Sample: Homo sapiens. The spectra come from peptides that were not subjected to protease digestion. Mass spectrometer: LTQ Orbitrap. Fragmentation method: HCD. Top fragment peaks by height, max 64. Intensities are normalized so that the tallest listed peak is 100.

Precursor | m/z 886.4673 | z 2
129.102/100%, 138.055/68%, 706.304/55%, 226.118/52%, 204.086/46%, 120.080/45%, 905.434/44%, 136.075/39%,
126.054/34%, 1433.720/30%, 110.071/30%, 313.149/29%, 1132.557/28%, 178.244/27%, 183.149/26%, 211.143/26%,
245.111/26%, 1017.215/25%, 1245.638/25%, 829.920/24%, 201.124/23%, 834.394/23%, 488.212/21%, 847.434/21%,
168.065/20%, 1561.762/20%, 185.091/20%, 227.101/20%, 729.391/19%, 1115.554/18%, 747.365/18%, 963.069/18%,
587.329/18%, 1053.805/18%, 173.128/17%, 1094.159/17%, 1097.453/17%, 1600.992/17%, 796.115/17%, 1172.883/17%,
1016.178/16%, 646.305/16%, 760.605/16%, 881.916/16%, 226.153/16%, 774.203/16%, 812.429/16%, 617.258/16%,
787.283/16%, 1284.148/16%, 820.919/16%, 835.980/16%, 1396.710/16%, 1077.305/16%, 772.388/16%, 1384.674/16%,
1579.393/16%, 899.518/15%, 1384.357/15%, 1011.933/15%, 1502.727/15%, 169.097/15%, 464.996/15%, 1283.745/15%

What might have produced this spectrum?
LPQSTLNLAKPDFGAEA, 99%

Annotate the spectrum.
{"120.080": "immonium F", "183.149": "a2", "211.143": "b2", "313.149": "int PQS", "488.212": "int PDFGA", "617.258": "int PDFGAE", "706.304": "y7", "772.388": "y15-18^2+", "820.919": "y16-18^2+", "829.920": "y16^2+", "834.394": "y8", "905.434": "y9", "1132.557": "y11", "1245.638": "y12", "1433.720": "y14"}

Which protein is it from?
Serine protease 23 (PRSS23, O95084), residues 41 to 57.

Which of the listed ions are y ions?
y7, y8, y9, y11, y12, y14 and y16.